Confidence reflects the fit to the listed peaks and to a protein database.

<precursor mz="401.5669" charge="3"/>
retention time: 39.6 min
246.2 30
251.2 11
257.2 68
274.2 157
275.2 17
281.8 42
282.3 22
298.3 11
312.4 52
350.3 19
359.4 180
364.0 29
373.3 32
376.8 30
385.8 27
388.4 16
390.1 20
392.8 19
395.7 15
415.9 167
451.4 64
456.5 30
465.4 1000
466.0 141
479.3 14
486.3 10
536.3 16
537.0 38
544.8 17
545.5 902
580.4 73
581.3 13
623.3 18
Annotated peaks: 451.4 y1, 580.4 y2, 359.4 y3^2+, 415.9 y4^2+, 465.4 y5^2+, 545.5 y6^2+, 274.2 b2, 373.3 b3, 486.3 b4, 312.4 b5^2+, 376.8 b6^2+, 246.2 a2, 581.3 y2 M+1
Suggested sequence: LC[Carbamidomethyl]VLHEK[TMTpro] 99%
Explained intensity: 82% | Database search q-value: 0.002 | Precursor neutral mass: 1201.679 Da | Order not fixed by the main ion series: none

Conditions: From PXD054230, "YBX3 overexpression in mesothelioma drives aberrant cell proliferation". Taxonomy: Homo sapiens. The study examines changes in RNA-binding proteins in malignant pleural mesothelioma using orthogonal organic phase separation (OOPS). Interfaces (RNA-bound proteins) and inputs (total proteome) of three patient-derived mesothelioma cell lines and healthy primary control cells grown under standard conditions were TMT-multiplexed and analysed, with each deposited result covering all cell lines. Conditions of this sample: material: cultured cells; mixed conditions: mesothelioma patient-derived cell lines 7T, 8T, 13T and healthy primary control cells. Digestion of the proteins employed trypsin. Fragmentation by CID; spectra measured on Orbitrap Fusion Lumos. Fragment masses are of low resolution, good to about 0.5 m/z.